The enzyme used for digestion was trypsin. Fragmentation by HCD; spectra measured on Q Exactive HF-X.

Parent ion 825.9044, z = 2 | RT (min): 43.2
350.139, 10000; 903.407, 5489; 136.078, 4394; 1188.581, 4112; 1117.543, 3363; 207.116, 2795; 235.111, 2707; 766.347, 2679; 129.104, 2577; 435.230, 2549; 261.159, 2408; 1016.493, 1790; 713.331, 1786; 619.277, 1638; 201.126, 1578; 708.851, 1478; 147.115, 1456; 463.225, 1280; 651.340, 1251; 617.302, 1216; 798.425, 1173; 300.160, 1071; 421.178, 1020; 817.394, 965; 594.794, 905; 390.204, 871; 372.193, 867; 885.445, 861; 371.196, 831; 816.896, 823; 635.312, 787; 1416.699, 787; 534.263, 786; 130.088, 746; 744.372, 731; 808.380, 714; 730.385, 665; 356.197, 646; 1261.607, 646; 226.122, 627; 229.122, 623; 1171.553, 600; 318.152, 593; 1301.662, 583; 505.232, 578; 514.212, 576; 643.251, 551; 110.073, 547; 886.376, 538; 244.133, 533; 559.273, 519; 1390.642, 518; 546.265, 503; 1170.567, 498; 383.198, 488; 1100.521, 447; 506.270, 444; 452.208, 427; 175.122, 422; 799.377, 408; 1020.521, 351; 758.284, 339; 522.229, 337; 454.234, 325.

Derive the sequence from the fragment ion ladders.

Neutral mass 1649.794 Da (precursor m/z 825.9044, 2+).

y ions, from the C-terminus, starting at water plus a proton (19.018):
y1 147.115: +128.097 = K
y2 261.159: +114.044 = N
y3 390.204: +129.045 = E
y4 505.232: +115.028 = D
y5 619.277: +114.045 = N
y6 766.347: +147.070 = F
y7 903.407: +137.060 = H
y8 1016.493: +113.086 = L/I
y9 1117.543: +101.050 = T
y10 1188.581: +71.038 = A
y11 1301.662: +113.081 = L/I
y12 1416.699: +115.037 = D
From the last y ion to the intact peptide (MH+): 234.10 = a gap consistent with A + Y, or F + S, or H + P

b series, N-terminal residue first, counted from a proton (1.007):
b2 235.111: +234.104 = a gap consistent with A + Y, or F + S, or H + P
b3 350.139: +115.028 = D
b4 463.225: +113.086 = L/I
b5 534.263: +71.038 = A
b6 635.312: +101.049 = T
b? 1261.607: +626.295 = an open gap
b? 1390.642: +129.035 = E
Going from the last b ion to the whole peptide (MH+ minus water): 242.15 = a gap consistent with K + N

That gives (234.104 Da)DLATLHFNDENK; these steps do not settle the rest. L stands for leucine or isoleucine, which have the same mass.

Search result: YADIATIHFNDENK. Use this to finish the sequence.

Gap 234.104 -> YA (234.100)
Whole peptide: calculated 1649.769 Da, measured 1649.794.

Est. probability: 0.99
Assignments: 147.115 y1; 261.159 y2; 390.204 y3; 505.232 y4; 619.277 y5; 766.347 y6; 903.407 y7; 452.208 y7^2+; 1016.493 y8; 1117.543 y9; 559.273 y9^2+; 1188.581 y10; 594.794 y10^2+; 1301.662 y11; 651.340 y11^2+; 1416.699 y12; 708.851 y12^2+; 744.372 y13^2+; 235.111 b2; 350.139 b3; 463.225 b4; 534.263 b5; 635.312 b6; 1261.607 b11; 1390.642 b12; 129.104 y1-H2O; 130.088 y1-NH3; 244.133 y2-NH3; 372.193 y3-H2O; 886.376 y7-NH3; 1100.521 y9-NH3; 1170.567 y10-H2O; 1171.553 y10-NH3; 617.302 b6-H2O; 730.385 b7-H2O; 207.116 a2; 435.230 a4; 506.270 a5; 816.896 precursor-H2O^2+; 817.394 precursor-NH3^2+; 201.126 int. DI-CO; 229.122 int. DI; 300.160 int. ADI; 371.196 int. ADIA; 514.212 int. HFND; 110.073 H immonium; 136.078 Y immonium